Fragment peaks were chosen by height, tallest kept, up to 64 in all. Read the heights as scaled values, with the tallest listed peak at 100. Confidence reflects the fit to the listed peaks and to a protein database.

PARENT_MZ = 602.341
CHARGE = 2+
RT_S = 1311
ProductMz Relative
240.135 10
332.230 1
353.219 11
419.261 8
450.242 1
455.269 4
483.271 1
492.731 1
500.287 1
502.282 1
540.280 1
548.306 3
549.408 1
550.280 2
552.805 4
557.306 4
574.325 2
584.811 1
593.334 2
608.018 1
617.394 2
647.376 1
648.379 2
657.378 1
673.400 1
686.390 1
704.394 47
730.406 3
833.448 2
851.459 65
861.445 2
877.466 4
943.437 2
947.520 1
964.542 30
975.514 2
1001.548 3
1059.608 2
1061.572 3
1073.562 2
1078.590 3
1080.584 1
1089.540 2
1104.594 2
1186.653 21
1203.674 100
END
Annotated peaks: b2 at 240.135; y3 at 332.230; b3 at 353.219; y4 at 419.261; b4 at 500.287; b5-NH3 at 540.280; y5 at 548.306; b5 at 557.306; p-H2O^2+ at 593.334; y6 at 647.376; y7-H2O at 686.390; y7 at 704.394; y8-H2O at 833.448; y8 at 851.459; y9-NH3 at 947.520; y9 at 964.542; y10-NH3 at 1061.572; y10 at 1078.590; p at 1203.674
First choice: [+26.0157]-VNIFGVESGKK (prob. 0.75)

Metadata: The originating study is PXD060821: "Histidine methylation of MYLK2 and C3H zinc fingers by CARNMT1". Species in the dataset: Caenorhabditis elegans and Homo sapiens. The sample: strain: Flp-In T-REx 293 (HEK293-derived). Proteolysis was carried out with trypsin. MS instrument: timsTOF Pro.